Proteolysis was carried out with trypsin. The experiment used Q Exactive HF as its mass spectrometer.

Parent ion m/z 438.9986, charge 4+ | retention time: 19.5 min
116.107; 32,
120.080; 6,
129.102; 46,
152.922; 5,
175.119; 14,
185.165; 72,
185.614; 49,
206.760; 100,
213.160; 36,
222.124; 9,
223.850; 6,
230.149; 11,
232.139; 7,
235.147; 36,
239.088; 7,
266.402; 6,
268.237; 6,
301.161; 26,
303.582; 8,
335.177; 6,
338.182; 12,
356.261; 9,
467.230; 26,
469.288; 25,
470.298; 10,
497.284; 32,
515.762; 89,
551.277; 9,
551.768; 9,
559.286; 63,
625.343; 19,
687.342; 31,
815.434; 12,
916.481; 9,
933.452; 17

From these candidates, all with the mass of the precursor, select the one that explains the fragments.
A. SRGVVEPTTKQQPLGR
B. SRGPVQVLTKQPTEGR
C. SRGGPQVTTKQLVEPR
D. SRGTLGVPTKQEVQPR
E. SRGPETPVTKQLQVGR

Selected: B, SRGPVQVLTKQPTEGR. Series b and y, matched ions: 3 for A, 9 for B, 2 for C, 2 for D and 3 for E.

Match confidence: near certain
Peak labels: 559.286: y5, 497.284: b5, 687.342: y6, 301.161: b3, 469.288: a5, 625.343: b6, 175.119: y1, 815.434: y7, 916.481: y8, 232.139: y2